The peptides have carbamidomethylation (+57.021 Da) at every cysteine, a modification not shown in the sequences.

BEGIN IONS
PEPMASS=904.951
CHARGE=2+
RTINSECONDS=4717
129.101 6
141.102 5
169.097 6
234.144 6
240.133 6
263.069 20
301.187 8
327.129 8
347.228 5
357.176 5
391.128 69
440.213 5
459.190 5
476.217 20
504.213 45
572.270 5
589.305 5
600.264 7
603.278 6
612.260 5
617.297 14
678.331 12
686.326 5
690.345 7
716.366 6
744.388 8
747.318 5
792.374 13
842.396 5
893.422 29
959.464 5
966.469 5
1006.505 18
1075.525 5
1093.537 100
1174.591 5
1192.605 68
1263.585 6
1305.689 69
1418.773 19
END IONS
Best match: M[+15.9949]DQILVSLTNSDELSK (99%)
Theoretical neutral mass: 1807.8873 Da; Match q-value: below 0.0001; Measured neutral mass: 1807.887 Da; Residues the ladder does not order: M1-D2, S11-E13, S15-K16
Annotated peaks: 1093.537 y10; 391.128 b3; 1305.689 y12; 1192.605 y11; 504.213 b4; 893.422 y8; 476.217 a4; 263.069 b2; 1418.773 y13; 1006.505 y9; 617.297 b5; 792.374 y7; 678.331 y6; 327.129 b3-64; 600.264 b5-17; 129.101 y1-18; 234.144 y2; 716.366 b6; 589.305 a5; 1075.525 y10-18; 440.213 b4-64; 1174.591 y11-18; 347.228 y3; 357.176 internal-DQI

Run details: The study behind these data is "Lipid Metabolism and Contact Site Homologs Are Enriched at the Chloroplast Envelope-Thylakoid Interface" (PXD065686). The biological material was derived from Lathyrus oleraceus. Sample conditions: material: chloroplast membrane fraction; extract: sucrose gradient membrane fraction, in-gel tryptic digest. Digested with trypsin. The mass spectrometer was Orbitrap Eclipse.